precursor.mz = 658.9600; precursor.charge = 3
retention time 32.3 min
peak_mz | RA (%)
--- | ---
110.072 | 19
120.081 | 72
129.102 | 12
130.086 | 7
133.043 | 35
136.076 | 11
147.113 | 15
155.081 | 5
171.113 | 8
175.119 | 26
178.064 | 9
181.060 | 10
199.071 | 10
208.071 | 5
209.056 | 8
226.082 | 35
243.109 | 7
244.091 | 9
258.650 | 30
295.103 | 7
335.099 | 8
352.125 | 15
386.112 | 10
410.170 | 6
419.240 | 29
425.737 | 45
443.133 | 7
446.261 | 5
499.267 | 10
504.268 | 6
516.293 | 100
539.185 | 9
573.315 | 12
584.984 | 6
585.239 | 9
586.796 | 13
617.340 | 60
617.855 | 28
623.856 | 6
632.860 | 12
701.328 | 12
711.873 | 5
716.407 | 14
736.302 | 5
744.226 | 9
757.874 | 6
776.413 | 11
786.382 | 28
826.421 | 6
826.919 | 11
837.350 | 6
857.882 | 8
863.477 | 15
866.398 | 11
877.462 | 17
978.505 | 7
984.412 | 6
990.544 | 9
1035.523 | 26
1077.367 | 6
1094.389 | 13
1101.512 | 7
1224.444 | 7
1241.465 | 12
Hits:
1. ENC[+57.0215]GLNDHGDFVTPPFR - 90%
Formula: C85H123N25O28S | Monoisotopic mass: 1973.8690 Da | Error: -5.5 ppm | Backbone bonds with an ion: 13 of 16 | Source protein: IGF-like family receptor 1 (IGFLR1, Q9H665) | Residues: 58-74 | Taxon: Homo sapiens | Observed mass: 1973.858 Da | Stretches of unproven order: E1-N2, N6-D7, P15-F16
Marked peaks: y1 (175.12) | y3 (419.24) | y4 (516.29) | y4²⁺ (258.65) | y5 (617.34) | y6 (716.41) | y7 (863.48) | y8 (978.51) | y9 (1035.52) | y10²⁺ (586.80) | y12²⁺ (701.33) | y13²⁺ (757.87) | y14²⁺ (786.38) | y15²⁺ (866.40) | b2 (244.09) | y4-NH3 (499.27) | y15-NH3²⁺ (857.88) | b2-H2O (226.08) | b3-H2O (386.11) | b4-H2O (443.13) | b10-H2O (1094.39) | b11-H2O (1241.47) | internal-GL (171.11) | imm H (110.07) | imm F (120.08) | imm C(cam) (133.04)

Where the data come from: The sample under study is from Homo sapiens. Experimental condition: material: urine; clinical group: healthy; extract: protein fraction (ultrafiltration retentate, digested); fraction: fraction 6; method: LC-MS/MS, Q Exactive. For these spectra the fragmentation method was HCD.